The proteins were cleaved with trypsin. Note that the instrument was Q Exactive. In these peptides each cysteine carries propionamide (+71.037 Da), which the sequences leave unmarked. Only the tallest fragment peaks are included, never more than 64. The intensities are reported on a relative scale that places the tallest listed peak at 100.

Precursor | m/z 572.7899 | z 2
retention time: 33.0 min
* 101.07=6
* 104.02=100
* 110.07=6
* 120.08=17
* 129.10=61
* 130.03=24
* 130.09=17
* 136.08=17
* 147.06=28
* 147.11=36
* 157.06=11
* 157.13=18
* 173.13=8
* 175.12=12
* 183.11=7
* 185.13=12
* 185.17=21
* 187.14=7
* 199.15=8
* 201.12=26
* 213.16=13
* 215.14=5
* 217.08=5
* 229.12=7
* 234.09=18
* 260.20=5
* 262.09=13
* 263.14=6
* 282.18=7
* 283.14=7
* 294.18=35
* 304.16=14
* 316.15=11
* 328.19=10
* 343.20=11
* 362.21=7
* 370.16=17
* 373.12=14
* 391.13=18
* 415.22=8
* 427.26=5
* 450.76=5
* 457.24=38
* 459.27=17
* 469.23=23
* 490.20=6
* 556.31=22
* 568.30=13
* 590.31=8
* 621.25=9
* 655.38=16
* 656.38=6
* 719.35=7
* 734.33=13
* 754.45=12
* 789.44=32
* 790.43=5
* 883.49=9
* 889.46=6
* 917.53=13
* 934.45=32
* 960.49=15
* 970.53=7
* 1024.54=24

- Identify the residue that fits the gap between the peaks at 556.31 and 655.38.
  The difference is 99.07, which corresponds to valine (V), residue mass 99.07.

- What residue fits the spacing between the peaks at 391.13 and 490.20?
  They sit 99.07 apart, and that matches valine (V) (residue mass 99.07).

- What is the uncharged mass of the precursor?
  1143.565 Da = 2 × (m/z − 1.00728).

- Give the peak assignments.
  147.11 [y1], 294.18 [y2], 457.24 [y3], 556.31 [y4], 655.38 [y5], 754.45 [y6], 883.49 [y7], 970.53 [y8], 262.09 [b2], 391.13 [b3], 490.20 [b4], 129.10 [y1-H2O], 130.09 [y1-NH3], 373.12 [b3-H2O], 147.06 [a1], 234.09 [a2], 316.15 [internal SEV], 328.19 [internal EVV], 362.21 [internal VVY], 415.22 [internal SEVV], 427.26 [internal EVVV], 120.08 [immonium F], 136.08 [immonium Y]

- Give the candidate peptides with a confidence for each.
  CSEVVVYFK (prob. 0.99)

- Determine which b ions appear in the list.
  b2, b3 and b4.

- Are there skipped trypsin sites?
  Missed cleavages: none.

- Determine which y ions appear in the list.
  y1, y2, y3, y4, y5, y6, y7 and y8.

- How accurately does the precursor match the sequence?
  Error in ppm: +1.6 (calculated m/z 572.7890).